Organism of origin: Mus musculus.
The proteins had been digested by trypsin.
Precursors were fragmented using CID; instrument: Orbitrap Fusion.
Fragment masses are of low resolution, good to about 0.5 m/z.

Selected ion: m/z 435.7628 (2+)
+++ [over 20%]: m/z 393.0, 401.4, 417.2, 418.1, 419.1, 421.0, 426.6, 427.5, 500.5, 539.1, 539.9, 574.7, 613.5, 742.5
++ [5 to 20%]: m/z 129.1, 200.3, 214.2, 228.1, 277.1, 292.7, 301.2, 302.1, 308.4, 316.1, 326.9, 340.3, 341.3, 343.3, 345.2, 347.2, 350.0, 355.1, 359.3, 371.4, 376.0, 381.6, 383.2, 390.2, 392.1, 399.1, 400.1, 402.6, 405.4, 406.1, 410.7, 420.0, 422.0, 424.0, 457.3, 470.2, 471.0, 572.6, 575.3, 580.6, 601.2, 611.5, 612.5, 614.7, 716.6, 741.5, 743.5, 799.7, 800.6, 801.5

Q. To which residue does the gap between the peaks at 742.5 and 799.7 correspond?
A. They sit 57.2 apart, and that matches glycine (G) (residue mass 57.0).

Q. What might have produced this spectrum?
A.
1. AGEIVVFK(+8) - 99%

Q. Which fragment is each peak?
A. 129.1 (b2), 302.1 (y2), 371.4 (b4), 401.4 (y3), 426.6 (prec-H2O++), 470.2 (b5), 500.5 (y4), 613.5 (y5), 716.6 (b7), 742.5 (y6), 743.5 (y6 isotope), 799.7 (y7)

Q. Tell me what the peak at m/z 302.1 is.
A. What appears at m/z 302.1 is y2, namely the last 2 residues (FK), charge 1+.

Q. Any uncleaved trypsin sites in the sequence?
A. Missed cleavages: none.